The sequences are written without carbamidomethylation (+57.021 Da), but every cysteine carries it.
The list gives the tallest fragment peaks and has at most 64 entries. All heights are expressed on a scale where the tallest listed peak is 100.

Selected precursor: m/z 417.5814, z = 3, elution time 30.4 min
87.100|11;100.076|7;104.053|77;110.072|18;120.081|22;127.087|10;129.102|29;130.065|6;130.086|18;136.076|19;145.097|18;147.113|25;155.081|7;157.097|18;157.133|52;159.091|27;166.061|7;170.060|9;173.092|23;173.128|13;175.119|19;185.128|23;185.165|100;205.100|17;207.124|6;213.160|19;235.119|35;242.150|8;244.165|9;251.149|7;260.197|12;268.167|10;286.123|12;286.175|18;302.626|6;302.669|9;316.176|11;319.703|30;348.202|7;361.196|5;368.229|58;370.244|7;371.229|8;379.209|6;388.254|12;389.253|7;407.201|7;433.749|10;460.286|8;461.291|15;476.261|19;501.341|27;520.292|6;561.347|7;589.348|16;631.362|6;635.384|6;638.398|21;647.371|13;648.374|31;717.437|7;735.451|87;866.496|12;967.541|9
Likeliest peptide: VLATMPHLQLK, near certain, 99%
Theoretical neutral mass: 1249.7217 Da
Precursor mass error: +0.6 ppm
Intensity explained: 71%
Bonds covered: 9 of 10
Protein match: BRO1 domain containing protein BROX (EmuJ_000524700, A0A068Y483)
Position in protein: 367-377
Order taken from the database: V1-L2
Peak annotations:
* 104.053 = imm. M
* 110.072 = imm. H
* 129.102 = y1-H2O
* 130.086 = y1-NH3
* 145.097 = internal AT-CO
* 147.113 = y1
* 155.081 = internal AT-H2O
* 157.133 = internal LA-CO
* 173.092 = internal AT
* 185.128 = internal LA
* 185.165 = a2
* 207.124 = internal PH-CO
* 213.160 = b2
* 235.119 = internal PH
* 242.150 = internal LQ
* 251.149 = internal HL
* 260.197 = y2
* 268.167 = internal LAT-H2O
* 286.175 = internal LAT
* 319.703 = y5++
* 348.202 = internal PHL
* 368.229 = y6++
* 370.244 = y3-H2O
* 371.229 = y3-NH3
* 379.209 = internal HLQ
* 388.254 = y3
* 433.749 = y7++
* 476.261 = internal PHLQ
* 501.341 = y4
* 589.348 = internal PHLQL
* 638.398 = y5
* 735.451 = y6
* 866.496 = y7
* 967.541 = y8

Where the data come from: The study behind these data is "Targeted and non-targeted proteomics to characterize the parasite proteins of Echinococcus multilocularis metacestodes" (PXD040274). Sample from Echinococcus multilocularis. Recorded for this sample: material: metacestode vesicle tissue; method: nanoLC C18, Q Exactive, data-dependent label-free. Proteolytic enzyme: trypsin. The fragments were produced by HCD.